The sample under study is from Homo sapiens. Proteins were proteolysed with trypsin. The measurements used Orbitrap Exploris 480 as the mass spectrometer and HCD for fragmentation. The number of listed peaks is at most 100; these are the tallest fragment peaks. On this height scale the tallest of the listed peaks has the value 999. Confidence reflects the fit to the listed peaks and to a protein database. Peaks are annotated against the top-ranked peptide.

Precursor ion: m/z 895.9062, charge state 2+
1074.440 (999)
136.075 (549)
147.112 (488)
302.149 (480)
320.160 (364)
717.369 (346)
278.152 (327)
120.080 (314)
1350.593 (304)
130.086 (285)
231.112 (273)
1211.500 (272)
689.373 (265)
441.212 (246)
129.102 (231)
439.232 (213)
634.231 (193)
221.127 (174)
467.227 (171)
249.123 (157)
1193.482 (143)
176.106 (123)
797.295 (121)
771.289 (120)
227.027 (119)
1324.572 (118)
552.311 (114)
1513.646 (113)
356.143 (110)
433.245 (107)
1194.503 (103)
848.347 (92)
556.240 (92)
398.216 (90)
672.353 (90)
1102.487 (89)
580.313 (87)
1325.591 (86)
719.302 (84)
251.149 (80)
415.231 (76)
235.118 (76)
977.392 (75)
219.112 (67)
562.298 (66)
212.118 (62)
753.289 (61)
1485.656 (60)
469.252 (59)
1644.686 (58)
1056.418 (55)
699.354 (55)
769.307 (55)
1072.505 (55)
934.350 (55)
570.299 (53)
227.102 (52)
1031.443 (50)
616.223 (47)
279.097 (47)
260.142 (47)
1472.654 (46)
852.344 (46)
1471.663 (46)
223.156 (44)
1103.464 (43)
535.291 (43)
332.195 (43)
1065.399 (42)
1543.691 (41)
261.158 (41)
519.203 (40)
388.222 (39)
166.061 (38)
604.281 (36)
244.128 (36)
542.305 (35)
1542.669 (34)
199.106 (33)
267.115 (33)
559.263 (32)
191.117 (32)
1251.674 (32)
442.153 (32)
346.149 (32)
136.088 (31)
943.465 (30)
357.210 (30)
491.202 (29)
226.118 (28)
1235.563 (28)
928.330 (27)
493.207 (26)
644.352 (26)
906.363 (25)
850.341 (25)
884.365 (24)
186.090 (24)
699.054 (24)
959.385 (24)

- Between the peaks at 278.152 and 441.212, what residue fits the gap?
  The separation is 163.060, consistent with tyrosine (Y) at residue mass 163.063.

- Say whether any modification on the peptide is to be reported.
  None to report.

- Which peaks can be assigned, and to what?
  147.112 = y1 +K | 278.152 = y2 +M | 441.212 = y3 +Y | 556.240 = y4 +D | 719.302 = y5 +Y | 848.347 = y6 +E | 977.392 = y7 +E | 1074.440 = y8 +P | 1211.500 = y9 +H | 1324.572 = y10 +L | 1471.663 = y11 +F | 1542.669 = y12 +A | 249.123 = b2 +FT | 320.160 = b3 +A | 467.227 = b4 +F | 580.313 = b5 +L | 717.369 = b6 +H | 943.465 = b8 +PE | 1072.505 = b9 +E | 1235.563 = b10 +Y | 1350.593 = b11 +D | 1513.646 = b12 +Y | 1644.686 = b13 +M | 129.102 = y1-H2O | 130.086 = y1-NH3 | 260.142 = y2-H2O | 959.385 = y7-H2O | 1056.418 = y8-H2O | 1193.482 = y9-H2O | 231.112 = b2-H2O | 302.149 = b3-H2O | 562.298 = b5-H2O | 699.354 = b6-H2O | 221.127 = a2 | 439.232 = a4 | 689.373 = a6 | 1485.656 = a12 | 191.117 = internal-AF-CO | 199.106 = internal-PE-CO | 219.112 = internal-AF | 223.156 = internal-LH-CO | 227.102 = internal-PE | 235.118 = internal-HP | 251.149 = internal-LH | 261.158 = internal-FL | 279.097 = internal-YD | 332.195 = internal-AFL | 356.143 = internal-PEE | 398.216 = internal-FLH | 433.245 = internal-TAFL | 469.252 = internal-AFLH | 519.203 = internal-PEEY | 634.231 = internal-PEEYD | 797.295 = internal-PEEYDY | 120.080 = imm F | 136.075 = imm Y | 1472.654 = y11 iso1

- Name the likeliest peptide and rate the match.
  FTAFLHPEEYDYMK 99%